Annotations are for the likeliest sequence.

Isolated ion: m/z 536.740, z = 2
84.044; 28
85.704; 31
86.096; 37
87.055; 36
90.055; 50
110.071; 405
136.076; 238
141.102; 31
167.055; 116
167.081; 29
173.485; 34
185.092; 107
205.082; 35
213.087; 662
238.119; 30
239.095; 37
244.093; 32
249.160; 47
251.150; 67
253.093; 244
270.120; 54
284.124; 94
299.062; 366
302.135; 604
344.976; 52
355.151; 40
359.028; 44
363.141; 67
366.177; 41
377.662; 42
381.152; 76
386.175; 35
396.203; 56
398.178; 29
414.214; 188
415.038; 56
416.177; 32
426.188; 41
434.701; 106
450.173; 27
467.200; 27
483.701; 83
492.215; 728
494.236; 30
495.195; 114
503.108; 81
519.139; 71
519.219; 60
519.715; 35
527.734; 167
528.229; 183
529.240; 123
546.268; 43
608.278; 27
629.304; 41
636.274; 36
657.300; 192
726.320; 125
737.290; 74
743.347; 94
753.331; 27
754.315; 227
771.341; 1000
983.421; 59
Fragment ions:
y1 90.06
y2 205.08
y3 302.14
y4 416.18
b3 414.21
b4 529.24
b5 657.30
b6 771.34
b6^2 386.18
b7^2 434.70
b8 983.42
b8^2 492.22
y3-H2O 284.12
b3-H2O 396.20
b6-H2O 753.33
b6-NH3 754.32
b6-NH3^2 377.66
b7-NH3^2 426.19
b8-NH3^2 483.70
a2 249.16
a5 629.30
a6 743.35
p-H2O^2 527.73
p-NH3^2 528.23
internal PD-CO 185.09
internal PD 213.09
internal DQ 244.09
internal LH 251.15
internal HD 253.09
internal LHD 366.18
internal HDQ 381.15
internal LHDQ 494.24
internal HDQN 495.20
imm. Q-NH3 84.04
imm. L/I 86.10
imm. N 87.06
imm. H 110.07
imm. Y 136.08
Sequence: YLHDQNPDA
Conf.: near certain
Formula: C46H65N13O17 | Calculated mass: 1071.4621 Da | Bonds covered: 6 of 8 | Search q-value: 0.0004 | Residues whose order the peaks leave open: Y1-H3

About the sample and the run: The sample was sourced from Homo sapiens. Recorded for this sample: run type: fraction series; strain: SK-N-MC expressing HLA-A*02:01; material: cells; health: Ewing sarcoma; treatment: interferon gamma; dose: 100 IU/mL; time: 24 h; extract: HLA class I peptides (bb7.2 immunoprecipitation); fraction: 8. No protease digestion was performed before the peptides were measured. Mass spectrometer Orbitrap Fusion, fragmentation HCD.